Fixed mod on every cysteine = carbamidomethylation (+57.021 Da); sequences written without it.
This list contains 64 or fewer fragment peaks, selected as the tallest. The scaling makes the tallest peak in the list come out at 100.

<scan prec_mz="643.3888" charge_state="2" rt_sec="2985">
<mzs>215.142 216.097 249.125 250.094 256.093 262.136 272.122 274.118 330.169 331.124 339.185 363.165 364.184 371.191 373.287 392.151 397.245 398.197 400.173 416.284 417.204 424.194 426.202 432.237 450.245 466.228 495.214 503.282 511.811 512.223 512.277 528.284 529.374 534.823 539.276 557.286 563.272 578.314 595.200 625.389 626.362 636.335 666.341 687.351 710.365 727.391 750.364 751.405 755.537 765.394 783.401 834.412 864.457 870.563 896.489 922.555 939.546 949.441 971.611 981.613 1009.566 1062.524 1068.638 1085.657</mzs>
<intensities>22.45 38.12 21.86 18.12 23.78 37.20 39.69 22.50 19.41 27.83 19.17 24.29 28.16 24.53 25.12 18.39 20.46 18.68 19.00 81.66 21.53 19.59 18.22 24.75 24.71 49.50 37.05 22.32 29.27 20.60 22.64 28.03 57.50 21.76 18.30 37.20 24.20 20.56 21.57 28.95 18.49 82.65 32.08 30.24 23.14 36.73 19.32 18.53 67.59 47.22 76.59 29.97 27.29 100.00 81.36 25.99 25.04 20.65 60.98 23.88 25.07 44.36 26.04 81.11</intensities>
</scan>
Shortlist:
- SLNTDILLGLVK, probability 0.99
Precursor mass error: -1.8 ppm | Explained intensity: 26% | Bonds covered: 6 of 11 | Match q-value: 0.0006 | Observed mass: 1284.763 Da | Order taken from the database: S1-L2, G9-K12
Identified fragments: y4 416.284, y5 +L 529.374, y7 +IL 755.537, y8 +D 870.563, y9 +T 971.611, y10 +N 1085.657, y10-NH3 1068.638, y10-NH3++ 534.823, b4-H2O 398.197, internal-NTD 331.124

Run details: Source species: Arabidopsis thaliana. Sample details: extract: IgG bead affinity purification, in-gel tryptic digest. Digestion: trypsin. The instrument was maXis.